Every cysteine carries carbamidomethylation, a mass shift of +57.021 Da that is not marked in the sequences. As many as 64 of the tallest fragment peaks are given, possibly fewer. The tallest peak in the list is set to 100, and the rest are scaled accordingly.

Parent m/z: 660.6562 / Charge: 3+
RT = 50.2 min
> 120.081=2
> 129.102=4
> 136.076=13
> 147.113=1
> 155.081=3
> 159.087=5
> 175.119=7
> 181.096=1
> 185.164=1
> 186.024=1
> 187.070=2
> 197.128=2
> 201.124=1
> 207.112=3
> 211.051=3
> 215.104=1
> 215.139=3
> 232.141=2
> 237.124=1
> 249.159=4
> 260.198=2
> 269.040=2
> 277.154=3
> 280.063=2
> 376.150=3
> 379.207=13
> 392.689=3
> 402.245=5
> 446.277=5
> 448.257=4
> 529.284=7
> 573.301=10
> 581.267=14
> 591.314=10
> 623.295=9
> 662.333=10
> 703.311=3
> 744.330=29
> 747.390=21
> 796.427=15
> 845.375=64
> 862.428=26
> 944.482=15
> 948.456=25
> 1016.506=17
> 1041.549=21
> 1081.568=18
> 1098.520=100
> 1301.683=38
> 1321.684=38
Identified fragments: y1 at 175.119 | y3 at 379.207 | y5 at 581.267 | y6 at 744.330 | y7 at 845.375 | y10 at 1098.520 | b6 at 591.314 | b6-H2O at 573.301 | a2 at 207.112 | int(PG) at 155.081 | int(TL-H2O) at 197.128 | int(VT) at 201.124 | int(TL) at 215.139 | int(LY-CO) at 249.159 | int(LY) at 277.154 | imm(F) at 120.081 | imm(Y) at 136.076
Best candidate: YAAATLYQPGVTYSDGFR
Confidence in the match: 90%
Modifications: none
Formula: C91H130N22O28
Theoretical neutral mass: 1978.9425 Da
Precursor mass error: +2.2 ppm
Explained intensity: 47%
Species: Chlamydomonas reinhardtii
Order not fixed by the main ion series: Y1-L6, Y7-Q8, P9-V11, S14-D15, G16-F17

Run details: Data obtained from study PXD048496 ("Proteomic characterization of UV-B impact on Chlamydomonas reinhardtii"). Species: Chlamydomonas reinhardtii. Sample details: material: cells, membrane-enriched pellet; treatment: UV-B; time: 16 h; medium: High Salt Medium. Protease: trypsin. Spectrometer: Q Exactive HF.